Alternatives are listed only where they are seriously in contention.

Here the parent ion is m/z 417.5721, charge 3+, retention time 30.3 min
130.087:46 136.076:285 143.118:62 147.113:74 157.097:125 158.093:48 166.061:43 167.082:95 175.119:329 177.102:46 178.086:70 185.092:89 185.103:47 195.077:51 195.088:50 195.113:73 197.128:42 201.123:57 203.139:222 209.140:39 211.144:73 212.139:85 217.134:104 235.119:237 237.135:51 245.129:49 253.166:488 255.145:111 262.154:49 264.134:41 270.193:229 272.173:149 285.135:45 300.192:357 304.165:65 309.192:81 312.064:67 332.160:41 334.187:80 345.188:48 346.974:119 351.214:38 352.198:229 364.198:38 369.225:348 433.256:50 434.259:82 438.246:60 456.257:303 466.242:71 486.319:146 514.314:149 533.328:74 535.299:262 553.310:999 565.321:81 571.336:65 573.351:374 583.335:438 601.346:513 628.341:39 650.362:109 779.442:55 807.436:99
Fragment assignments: y1 +R (175.119), y2 +P (272.173), y3 +P (369.225), y4 +S (456.257), y5 +P (553.310), y6 +P (650.362), b2 +LR (270.193), b4 +PF (514.314), b5 +S (601.346), y1-NH3 (158.093), y2-NH3 (255.145), y3-H2O (351.214), y3-NH3 (352.198), y4-H2O (438.246), y5-H2O (535.299), b2-NH3 (253.166), b5-H2O (583.335), a4 (486.319), a5 (573.351), int SP-CO (157.097), int SP-H2O (167.082), int SP (185.092), int PP (195.113), int PF-CO (217.134), int PF (245.129), int PFS (332.160)
Peptide: LRPFSPPSPPR, probability 99%
Mods: none
Molecular formula: C58H91N17O14
Monoisotopic mass: 1249.6931 Da
Explained intensity: 65%
Bonds covered: 8 of 10
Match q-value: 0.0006
Protein match: SMB domain-containing protein (F6VTD3)
Location: 139-149
Protein's organism: Equus caballus
Observed mass: 1249.694 Da
Cleavage: one end was not made by the enzyme
Order not fixed by the main ion series: L1-R2, P3-F4

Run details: The sample analysed here came from Equus caballus. Synovial fluid treated with hyaluronidase, low-abundance proteins enriched with ProteoMiner beads, on-bead trypsin digestion with RapiGest; nano-LC C18 2 h gradient, Q Exactive HF positive DDA top12 HCD; Progenesis QI label-free quantification. Digestion was done with trypsin.